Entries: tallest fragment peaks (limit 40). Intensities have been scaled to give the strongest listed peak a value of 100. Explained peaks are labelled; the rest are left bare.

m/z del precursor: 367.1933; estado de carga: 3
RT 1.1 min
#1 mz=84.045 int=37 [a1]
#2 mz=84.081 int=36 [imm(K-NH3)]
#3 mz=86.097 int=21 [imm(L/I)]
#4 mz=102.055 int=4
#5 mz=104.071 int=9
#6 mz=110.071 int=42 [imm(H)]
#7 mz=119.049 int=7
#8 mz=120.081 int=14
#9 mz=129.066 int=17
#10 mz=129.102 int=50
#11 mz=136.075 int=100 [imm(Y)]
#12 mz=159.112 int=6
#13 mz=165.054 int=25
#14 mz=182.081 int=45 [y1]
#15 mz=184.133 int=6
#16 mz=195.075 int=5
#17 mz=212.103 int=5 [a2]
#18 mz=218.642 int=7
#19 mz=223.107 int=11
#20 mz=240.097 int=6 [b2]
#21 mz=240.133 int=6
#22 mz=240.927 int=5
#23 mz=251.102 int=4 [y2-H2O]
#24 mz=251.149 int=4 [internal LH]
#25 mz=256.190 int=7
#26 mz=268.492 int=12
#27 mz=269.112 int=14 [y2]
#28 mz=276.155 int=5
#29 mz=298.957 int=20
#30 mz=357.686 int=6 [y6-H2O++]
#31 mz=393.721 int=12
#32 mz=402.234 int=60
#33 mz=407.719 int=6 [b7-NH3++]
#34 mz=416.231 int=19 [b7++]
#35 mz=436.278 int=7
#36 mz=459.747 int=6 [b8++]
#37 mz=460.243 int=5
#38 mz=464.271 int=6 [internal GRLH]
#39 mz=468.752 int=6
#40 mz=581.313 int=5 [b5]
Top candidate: [Gln->pyro-Glu]-QQKGRLHSY, probability 95%
Modified residues: cyclisation to pyroglutamate on the N-terminus
Formula: C48H74N16O14
Mass error: +0.9 ppm
Cleavages seen: 4 of 8
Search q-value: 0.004
Protein match: Lipid transferase CIDEB (CIDEB, Q9UHD4)
Protein positions: 211-219
Neutral mass: 1098.558 Da
Order not fixed by the main ion series: Q1-Q2, K3-R5, L6-H7

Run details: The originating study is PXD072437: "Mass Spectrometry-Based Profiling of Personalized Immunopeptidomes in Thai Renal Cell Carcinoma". The analysed material came from Homo sapiens. Conditions of this sample: material: kidney tumour tissue; clinical group: renal cell carcinoma; extract: HLA class I immunopeptides (W6/32 immunoprecipitation); fraction: 10. Take into account that no protease digestion was applied to these peptides. Spectra were acquired on Q Exactive HF.